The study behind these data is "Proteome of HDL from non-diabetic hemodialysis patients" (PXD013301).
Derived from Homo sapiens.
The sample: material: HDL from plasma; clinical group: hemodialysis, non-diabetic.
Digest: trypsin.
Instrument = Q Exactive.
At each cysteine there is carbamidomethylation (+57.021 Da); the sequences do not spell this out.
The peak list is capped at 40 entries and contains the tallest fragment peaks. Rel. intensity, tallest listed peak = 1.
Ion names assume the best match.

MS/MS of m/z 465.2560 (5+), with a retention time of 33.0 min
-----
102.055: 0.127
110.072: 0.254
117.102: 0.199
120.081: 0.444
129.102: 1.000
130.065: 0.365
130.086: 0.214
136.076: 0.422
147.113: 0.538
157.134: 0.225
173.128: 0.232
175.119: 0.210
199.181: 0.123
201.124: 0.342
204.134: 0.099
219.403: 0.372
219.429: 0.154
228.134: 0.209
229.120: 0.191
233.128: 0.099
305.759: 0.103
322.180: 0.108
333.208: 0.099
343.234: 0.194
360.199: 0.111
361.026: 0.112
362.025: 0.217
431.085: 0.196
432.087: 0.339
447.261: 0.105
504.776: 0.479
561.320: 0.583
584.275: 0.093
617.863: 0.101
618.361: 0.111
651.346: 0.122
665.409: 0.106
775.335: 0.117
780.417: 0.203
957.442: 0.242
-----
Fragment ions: y1 = 147.11; y3 = 343.23; y6 = 665.41; y6(2+) = 333.21; y8(2+) = 447.26; y9(2+) = 504.78; y10(2+) = 561.32; y11(2+) = 617.86; b7 = 775.34; y1-H2O = 129.10; y1-NH3 = 130.09; b9-H2O = 957.44; imm E = 102.06; imm H = 110.07; y11(2+) isotope = 618.36
Plausible peptides: {"AKECSQALSLILDIDHGKPVK": "highly likely"}
Elemental formula: C101H172N28O32S
Monoisotopic mass: 2321.2413 Da
Cleavages seen: 8 of 20
Observed mass: 2321.244 Da
Order not fixed by the main ion series: A1-A7, L8-L10, I14-D15, H16-K18, P19-V20